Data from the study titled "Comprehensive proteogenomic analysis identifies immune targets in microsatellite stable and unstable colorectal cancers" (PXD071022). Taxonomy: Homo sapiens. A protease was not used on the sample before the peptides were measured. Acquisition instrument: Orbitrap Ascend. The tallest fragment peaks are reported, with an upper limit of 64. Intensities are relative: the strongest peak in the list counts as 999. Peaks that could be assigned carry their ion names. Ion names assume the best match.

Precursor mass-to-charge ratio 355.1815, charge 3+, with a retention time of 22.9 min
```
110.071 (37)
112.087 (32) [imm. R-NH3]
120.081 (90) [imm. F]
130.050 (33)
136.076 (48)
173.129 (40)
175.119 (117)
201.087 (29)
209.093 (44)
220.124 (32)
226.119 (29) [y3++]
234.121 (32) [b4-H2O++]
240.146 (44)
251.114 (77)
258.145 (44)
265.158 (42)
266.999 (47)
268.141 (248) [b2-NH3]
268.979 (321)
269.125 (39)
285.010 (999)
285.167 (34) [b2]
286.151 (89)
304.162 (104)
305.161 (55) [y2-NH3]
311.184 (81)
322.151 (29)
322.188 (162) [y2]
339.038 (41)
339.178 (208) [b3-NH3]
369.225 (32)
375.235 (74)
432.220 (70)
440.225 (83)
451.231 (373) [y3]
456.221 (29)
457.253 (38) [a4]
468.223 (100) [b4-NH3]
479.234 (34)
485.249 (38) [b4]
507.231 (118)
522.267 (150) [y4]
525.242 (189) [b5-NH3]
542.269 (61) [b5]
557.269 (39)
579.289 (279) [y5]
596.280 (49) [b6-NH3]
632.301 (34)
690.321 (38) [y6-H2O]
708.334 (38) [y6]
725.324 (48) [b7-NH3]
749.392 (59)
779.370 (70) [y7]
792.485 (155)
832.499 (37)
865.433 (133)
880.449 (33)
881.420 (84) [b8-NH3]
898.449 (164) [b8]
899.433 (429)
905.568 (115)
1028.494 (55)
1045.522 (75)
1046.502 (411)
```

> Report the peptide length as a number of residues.
Its length is 9 residues.

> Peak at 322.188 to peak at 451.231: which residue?
gap=129.043; residue=glutamate (E); residue mass=129.043

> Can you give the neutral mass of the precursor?
1062.523 Da, where the mass equals 3 times (m/z − 1.00728).

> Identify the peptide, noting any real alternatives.
1. QRAEGAERF (very strong, 99%)